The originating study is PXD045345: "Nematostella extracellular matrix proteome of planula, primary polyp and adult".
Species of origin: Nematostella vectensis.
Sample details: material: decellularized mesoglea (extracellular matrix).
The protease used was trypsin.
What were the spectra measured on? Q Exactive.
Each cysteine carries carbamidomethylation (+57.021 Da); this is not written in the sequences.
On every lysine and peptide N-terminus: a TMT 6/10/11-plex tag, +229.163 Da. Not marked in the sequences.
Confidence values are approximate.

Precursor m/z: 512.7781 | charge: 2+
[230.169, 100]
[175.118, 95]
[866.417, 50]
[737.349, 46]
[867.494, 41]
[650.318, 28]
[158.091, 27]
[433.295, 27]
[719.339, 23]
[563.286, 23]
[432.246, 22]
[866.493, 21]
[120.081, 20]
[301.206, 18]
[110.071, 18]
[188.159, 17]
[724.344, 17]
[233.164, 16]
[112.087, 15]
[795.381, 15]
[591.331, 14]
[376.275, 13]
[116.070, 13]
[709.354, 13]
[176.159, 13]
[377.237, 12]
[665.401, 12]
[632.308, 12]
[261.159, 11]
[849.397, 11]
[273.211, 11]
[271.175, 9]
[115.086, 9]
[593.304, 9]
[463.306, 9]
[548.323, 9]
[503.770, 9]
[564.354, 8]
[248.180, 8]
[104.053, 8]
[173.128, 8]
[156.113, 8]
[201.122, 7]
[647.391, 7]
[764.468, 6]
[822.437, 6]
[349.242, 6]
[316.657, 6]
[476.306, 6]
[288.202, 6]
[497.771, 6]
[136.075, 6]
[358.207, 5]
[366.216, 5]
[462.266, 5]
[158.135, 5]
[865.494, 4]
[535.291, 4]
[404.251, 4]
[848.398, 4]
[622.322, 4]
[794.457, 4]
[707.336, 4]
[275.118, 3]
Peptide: AMMSSLR
Confidence in the match: 99%
Other possibilities: none found
Modifications: only the fixed ones
Precursor error: +0.8 ppm
Share of listed intensity explained: 52%
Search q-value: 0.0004
Observed mass: 1023.542 Da
Peak assignments:
| m/z | ion |
|---|---|
| 104.053 | imm. M |
| 112.087 | imm. R-NH3 |
| 158.091 | y1-NH3 |
| 175.118 | y1 |
| 230.169 | tag ion |
| 271.175 | y2-NH3 |
| 273.211 | a1 |
| 288.202 | y2 |
| 301.206 | b1 |
| 358.207 | y3-NH3 |
| 404.251 | a2 |
| 432.246 | b2 |
| 462.266 | y4 |
| 503.770 | precursor-H2O(2+) |
| 535.291 | a3 |
| 563.286 | b3 |
| 593.304 | y5 |
| 622.322 | a4 |
| 632.308 | b4-H2O |
| 650.318 | b4 |
| 709.354 | a5 |
| 719.339 | b5-H2O |
| 724.344 | y6 |
| 737.349 | b5 |